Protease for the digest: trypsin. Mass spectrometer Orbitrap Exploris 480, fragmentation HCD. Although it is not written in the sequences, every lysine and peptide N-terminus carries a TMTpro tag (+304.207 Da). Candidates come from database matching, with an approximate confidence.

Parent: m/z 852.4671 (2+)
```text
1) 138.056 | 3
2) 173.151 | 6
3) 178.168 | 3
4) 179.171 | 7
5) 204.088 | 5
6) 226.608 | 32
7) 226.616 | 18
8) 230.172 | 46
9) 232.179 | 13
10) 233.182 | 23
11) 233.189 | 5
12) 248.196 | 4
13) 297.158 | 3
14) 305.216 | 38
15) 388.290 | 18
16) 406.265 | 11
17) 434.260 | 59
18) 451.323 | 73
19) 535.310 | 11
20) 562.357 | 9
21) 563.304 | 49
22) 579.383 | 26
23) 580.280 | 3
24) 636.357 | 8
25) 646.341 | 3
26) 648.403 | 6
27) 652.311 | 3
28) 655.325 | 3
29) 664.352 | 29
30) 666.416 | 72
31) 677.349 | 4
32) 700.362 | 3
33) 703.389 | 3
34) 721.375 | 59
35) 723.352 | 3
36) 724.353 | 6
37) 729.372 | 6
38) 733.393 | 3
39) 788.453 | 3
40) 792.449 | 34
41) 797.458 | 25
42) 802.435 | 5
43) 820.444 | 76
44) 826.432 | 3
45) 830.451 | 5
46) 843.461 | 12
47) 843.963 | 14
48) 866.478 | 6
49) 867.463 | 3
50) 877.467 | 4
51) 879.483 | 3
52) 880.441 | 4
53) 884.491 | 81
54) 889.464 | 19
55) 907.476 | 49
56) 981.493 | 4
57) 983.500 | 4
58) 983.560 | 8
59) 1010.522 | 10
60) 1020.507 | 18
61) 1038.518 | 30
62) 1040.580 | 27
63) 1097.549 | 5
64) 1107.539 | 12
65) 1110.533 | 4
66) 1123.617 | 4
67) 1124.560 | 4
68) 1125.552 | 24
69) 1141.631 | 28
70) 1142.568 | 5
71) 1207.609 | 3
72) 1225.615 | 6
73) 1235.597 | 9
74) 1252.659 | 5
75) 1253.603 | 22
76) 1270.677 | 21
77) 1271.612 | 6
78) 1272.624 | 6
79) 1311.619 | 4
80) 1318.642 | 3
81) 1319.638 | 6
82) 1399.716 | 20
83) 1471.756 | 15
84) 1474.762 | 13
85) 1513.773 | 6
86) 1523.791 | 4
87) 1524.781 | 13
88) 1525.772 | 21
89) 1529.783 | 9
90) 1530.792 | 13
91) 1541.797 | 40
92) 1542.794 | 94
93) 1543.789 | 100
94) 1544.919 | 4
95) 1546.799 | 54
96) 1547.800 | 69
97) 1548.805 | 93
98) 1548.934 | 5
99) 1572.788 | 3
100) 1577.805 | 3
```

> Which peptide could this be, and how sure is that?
{"EETGVSMSQK": "99%"}

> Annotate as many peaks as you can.
884.491: y5
820.444: b5
451.323: y1
666.416: y3
721.375: b4
434.260: b1
907.476: b6
563.304: b2
305.216: whole tag
792.449: a5
1038.518: b7
664.352: b3
1141.631: y8
1040.580: y7
579.383: y2
797.458: y4
1125.552: b8
1253.603: b9
1270.677: y9
889.464: b6-H2O
1020.507: b7-H2O
843.963: precursor-H2O++ isotope
1107.539: b8-H2O
843.461: precursor-H2O++
406.265: a1
535.310: a2
1010.522: a7
1235.597: b9-H2O
562.357: y2-NH3
983.560: y6
636.357: a3
648.403: y3-H2O
1225.615: a9
866.478: y5-H2O
1252.659: y9-H2O
802.435: b5-H2O
1097.549: a8
1123.617: y8-H2O
646.341: b3-H2O
879.483: a6
867.463: y5-NH3

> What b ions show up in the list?
b1, b2, b3, b4, b5, b6, b7, b8 and b9.

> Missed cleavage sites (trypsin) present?
No.

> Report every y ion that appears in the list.
y1, y2, y3, y4, y5, y6, y7, y8 and y9.

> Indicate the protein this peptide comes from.
Mitochondrial import inner membrane translocase subunit Tim21 (Timm21, Q8CCM6), residues 89 to 98.